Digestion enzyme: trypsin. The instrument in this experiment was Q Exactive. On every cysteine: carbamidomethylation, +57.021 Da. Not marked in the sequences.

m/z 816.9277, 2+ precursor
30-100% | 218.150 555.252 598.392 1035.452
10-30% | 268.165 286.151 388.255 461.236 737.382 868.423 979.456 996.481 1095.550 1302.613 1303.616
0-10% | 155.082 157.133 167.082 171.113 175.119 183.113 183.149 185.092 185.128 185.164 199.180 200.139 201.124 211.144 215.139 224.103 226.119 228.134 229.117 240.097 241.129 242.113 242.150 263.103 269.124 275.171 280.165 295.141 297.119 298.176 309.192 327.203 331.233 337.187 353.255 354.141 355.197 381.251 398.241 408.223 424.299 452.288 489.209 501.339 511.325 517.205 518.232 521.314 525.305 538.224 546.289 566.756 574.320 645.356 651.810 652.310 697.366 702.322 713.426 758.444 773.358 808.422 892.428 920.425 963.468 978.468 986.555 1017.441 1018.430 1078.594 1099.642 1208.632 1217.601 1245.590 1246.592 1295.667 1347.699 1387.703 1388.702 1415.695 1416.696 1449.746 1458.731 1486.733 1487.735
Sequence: REPGDFAFDPLGLAK
Certainty: 0.99
Precursor mass error: +6.2 ppm; Explained intensity: 65%; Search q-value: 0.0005; Observed mass: 1631.841 Da
Ions assigned: 218.15 y2 | 331.23 y3 | 388.26 y4 | 501.34 y5 | 598.39 y6 | 713.43 y7 | 1078.59 y10 | 1347.70 y13 | 286.15 b2 | 555.25 b5 | 702.32 b6 | 773.36 b7 | 920.43 b8 | 1035.45 b9 | 518.23 b9++ | 566.76 b10++ | 1245.59 b11 | 1302.61 b12 | 651.81 b12++ | 1415.70 b13 | 1486.73 b14 | 200.14 y2-H2O | 201.12 y2-NH3 | 1458.73 y14-H2O | 269.12 b2-NH3 | 538.22 b5-NH3 | 1017.44 b9-H2O | 1018.43 b9-NH3 | 892.43 a8 | 1217.60 a11 | 1387.70 a13 | 155.08 int. PG | 157.13 int. LA-CO | 171.11 int. LG | 183.15 int. PL-CO | 185.13 int. LA | 211.14 int. PL | 242.15 int. GLA | 263.10 int. DF | 268.17 int. PLG | 381.25 int. PLGL | 452.29 int. PLGLA | 652.31 b12++ 13C | 1246.59 b11 13C | 1303.62 b12 13C | 1388.70 a13 13C | 1416.70 b13 13C | 1487.74 b14 13C